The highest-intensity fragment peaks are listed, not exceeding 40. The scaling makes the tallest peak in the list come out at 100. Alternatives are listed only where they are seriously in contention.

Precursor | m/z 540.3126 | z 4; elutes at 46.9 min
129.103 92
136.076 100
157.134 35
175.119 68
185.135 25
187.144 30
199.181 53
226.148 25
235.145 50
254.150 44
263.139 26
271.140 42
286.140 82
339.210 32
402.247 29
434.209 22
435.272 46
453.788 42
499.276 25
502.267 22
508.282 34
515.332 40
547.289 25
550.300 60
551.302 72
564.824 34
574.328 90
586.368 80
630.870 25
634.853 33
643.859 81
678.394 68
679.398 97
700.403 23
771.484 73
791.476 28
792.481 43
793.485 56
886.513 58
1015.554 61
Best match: VYLNGVLIGTIEDGKALVQR
Estimated probability: 99%
Mods: none
Formula: C97H164N26O29
Theoretical neutral mass: 2157.2158 Da
Matched intensity: 45%
Backbone bonds with an ion: 12 of 19
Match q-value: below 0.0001
Protein's organism: Pyrococcus furiosus
Measured neutral mass: 2157.221 Da
Order not shown by the fragments: V1-Y2, L3-G5, V6-L7, G9-T10, G14-K15, V18-Q19
Assignments: 136.08: Y immonium; 175.12: y1; 235.15: a2; 263.14: b2; 271.14: internal NGV; 402.25: y3; 499.28: y9-H2O++; 508.28: y9++; 515.33: y4; 547.29: b5; 564.82: y10++; 586.37: y5; 634.85: y12-H2O++; 643.86: y12++; 700.40: y13++; 771.48: y7; 886.51: y8; 1015.55: y9

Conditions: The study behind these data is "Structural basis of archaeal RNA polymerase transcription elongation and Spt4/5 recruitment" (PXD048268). Sample from Pyrococcus furiosus. Digest: trypsin. Data were collected on Q Exactive HF.